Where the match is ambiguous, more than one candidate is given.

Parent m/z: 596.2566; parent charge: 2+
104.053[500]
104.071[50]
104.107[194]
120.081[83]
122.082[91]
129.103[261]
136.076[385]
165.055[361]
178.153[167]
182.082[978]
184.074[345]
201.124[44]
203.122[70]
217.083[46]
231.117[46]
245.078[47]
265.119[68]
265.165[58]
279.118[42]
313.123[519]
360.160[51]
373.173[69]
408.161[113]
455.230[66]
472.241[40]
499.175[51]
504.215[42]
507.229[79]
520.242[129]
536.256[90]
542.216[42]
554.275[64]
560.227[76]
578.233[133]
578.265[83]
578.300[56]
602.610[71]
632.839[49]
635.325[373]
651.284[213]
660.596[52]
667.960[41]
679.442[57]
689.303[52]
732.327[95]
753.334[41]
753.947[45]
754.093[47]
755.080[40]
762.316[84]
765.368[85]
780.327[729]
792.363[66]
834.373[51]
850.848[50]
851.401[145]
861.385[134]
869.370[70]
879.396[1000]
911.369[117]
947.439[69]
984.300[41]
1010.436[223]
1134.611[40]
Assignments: 182.082: y1, 313.123: y2, 947.439: y7, 245.078: b2, 373.173: b3, 520.242: b4, 651.284: b5, 780.327: b6, 879.396: b7, 1010.436: b8, 762.316: b6-H2O, 861.385: b7-H2O, 217.083: a2, 851.401: a7, 203.122: int(VM-CO), 231.117: int(VM), 279.118: int(FM), 360.160: int(MEV), 408.161: int(FME), 507.229: int(FMEV), 536.256: int(EKFM), 104.053: immonium M, 120.081: immonium F, 136.076: immonium Y
Sequence: DEKFMEVMY
Posterior probability: 99%
Mods: none
Mass error: -0.1 ppm
Explained intensity: 61%
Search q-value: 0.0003
Taxon: Homo sapiens
Order not fixed by the main ion series: D1-E2

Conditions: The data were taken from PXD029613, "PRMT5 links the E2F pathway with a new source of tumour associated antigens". Origin (species): Homo sapiens. Sample conditions: strain: HCT116; material: colon cancer cells. Enzyme field: none; sample not digested. Measurements were performed with Orbitrap Fusion Lumos as the instrument.